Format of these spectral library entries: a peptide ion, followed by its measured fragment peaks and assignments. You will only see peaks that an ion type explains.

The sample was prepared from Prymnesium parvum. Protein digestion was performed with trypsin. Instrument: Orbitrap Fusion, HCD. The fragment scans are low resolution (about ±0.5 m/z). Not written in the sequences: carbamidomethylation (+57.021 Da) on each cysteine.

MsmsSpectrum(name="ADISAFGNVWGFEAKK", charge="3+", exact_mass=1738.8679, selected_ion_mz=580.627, mz_values=np.array([147.13, 159.07, 187.04, 258.12, 275.18, 346.19, 475.25, 677.32, 679.37, 720.83, 865.34, 964.54, 1078.49, 1135.58, 1136.60, 1282.69]), intensity_values=np.array([41, 100, 66, 15, 43, 43, 18, 22, 63, 35, 85, 22, 21, 50, 30, 21]), label=["y1", "immonium W", "b2", "y2-NH3", "y2", "y3", "y4", "y12 2+", "y6", "y13 2+", "y7", "y8", "y9", "y10", "y10 isotope", "y11"])
Assignment confidence: confident